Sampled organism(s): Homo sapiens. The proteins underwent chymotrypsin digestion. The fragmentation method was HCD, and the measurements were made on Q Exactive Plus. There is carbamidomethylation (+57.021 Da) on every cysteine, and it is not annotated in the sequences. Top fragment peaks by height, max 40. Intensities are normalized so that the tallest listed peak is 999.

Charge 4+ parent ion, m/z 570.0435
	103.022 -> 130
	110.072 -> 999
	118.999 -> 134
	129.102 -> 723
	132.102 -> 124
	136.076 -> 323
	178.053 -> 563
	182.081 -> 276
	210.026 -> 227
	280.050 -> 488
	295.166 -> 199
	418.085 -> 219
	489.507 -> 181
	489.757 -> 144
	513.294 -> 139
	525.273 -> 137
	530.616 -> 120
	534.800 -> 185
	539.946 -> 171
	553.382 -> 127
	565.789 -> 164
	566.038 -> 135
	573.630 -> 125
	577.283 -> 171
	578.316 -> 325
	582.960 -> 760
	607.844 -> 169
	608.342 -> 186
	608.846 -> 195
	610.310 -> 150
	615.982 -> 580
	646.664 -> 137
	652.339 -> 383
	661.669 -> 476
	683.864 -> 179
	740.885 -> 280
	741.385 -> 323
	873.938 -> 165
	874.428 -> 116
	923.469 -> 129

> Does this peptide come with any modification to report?
Nope.

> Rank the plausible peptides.
NRDRTQIALSPNNHEVHIY (prob. 0.99)

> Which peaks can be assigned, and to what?
imm(H) (110.07), b15^3 (582.96), b16^3 (615.98), b17^3 (661.67), b10^2 (578.32), imm(Y) (136.08), b13^2+i (741.39), b13^2 (740.89), y1 (182.08), y2 (295.17), b9^2 (534.80), b12^2 (683.86), b14^3 (539.95), b15^2 (873.94), p-NH3^4 (565.79), p-NH3^4+i (566.04), b16^2 (923.47)

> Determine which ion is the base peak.
The peak at m/z 110.072 belongs to imm(H), i.e. the immonium ion of histidine.